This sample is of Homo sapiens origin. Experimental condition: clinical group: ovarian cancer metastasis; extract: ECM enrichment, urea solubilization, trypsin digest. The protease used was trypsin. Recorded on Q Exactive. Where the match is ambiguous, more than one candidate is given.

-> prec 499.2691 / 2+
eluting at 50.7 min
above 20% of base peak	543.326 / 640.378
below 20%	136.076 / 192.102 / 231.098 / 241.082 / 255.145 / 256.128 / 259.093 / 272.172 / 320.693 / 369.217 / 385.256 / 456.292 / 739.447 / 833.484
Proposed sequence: EEVPSALPR
Reliability: 99%
Competing matches: none close
Elemental formula: C43H72N12O15; Intensity explained: 95%; Precursor neutral mass: 996.524 Da; Termini: one end was not made by the enzyme; Order not shown by the fragments: P8-R9
Ion assignments: 231.098 a2, 241.082 b2-18, 255.145 y2-17, 256.128 int(PSA), 259.093 b2, 272.172 y2, 320.693 y6^2+, 369.217 int(PSAL), 385.256 y3, 456.292 y4, 543.326 y5, 640.378 y6, 739.447 y7